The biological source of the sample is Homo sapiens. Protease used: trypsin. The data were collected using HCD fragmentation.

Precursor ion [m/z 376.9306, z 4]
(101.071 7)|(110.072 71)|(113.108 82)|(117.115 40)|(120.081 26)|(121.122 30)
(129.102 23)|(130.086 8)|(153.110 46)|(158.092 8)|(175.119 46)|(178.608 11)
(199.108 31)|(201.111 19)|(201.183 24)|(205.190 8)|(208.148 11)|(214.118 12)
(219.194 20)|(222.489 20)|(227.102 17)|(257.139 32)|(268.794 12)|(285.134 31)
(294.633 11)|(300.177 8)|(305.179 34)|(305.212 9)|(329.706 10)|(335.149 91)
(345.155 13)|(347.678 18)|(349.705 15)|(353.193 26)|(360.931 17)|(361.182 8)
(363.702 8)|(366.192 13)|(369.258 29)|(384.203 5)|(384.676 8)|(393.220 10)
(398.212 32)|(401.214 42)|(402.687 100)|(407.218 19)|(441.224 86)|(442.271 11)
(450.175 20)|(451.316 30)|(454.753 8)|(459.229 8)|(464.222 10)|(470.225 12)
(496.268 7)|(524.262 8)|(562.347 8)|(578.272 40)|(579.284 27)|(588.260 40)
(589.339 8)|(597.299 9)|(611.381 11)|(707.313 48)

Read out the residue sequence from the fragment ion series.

The precursor sits at m/z 376.9306 with charge 4+, so the neutral mass is 1503.693 Da.

y series, read from the C-terminus, starting from water plus a proton (19.018):
y1 175.119: +156.101 = R
y2 335.149: +160.030 = C(+57.02)
y3 450.175: +115.026 = D
y4 578.272: +128.097 = K
y5 707.313: +129.041 = E
What remains between the final y ion and the whole peptide (MH+)? 797.39 = an open gap

We read the b series from the N-terminus, starting from a proton (1.007):
b2 285.134: +284.127 = a gap, perhaps F + H
b3 384.203: +99.069 = V
b4 441.224: +57.021 = G
b5 588.260: +147.036 = M(+15.99)

b 588.260 plus y 707.313 differs from the neutral mass plus two protons by 210.13 = a gap, perhaps L/I + P

These steps get as far as <284.127>VGM[Oxidation]<210.13>EKDC[Carbamidomethyl]R, leaving the gaps open.

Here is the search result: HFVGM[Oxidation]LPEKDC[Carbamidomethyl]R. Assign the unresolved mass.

284.127 Da is HF, whose residues add up to 284.127.
210.13 Da is LP, whose residues add up to 210.137.
Whole peptide: calculated 1503.696 Da, measured 1503.693.

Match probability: 99%
Fragment matches:
- 175.119: y1
- 335.149: y2
- 450.175: y3
- 578.272: y4
- 707.313: y5
- 402.687: y6 2+
- 268.794: y6 3+
- 459.229: y7 2+
- 285.134: b2
- 384.203: b3
- 441.224: b4
- 588.260: b5
- 294.633: b5 2+
- 464.222: b8 2+
- 158.092: y1-NH3
- 345.155: y5-H2O 2+
- 366.192: b3-H2O
- 524.262: b5-CH4SO
- 257.139: a2
- 360.931: precursor-CH4SO 4+
- 199.108: int PE-CO
- 227.102: int PE
- 470.225: int PEKD
- 110.072: imm H
- 120.081: imm F
- 361.182: precursor-CH4SO 4+ M+1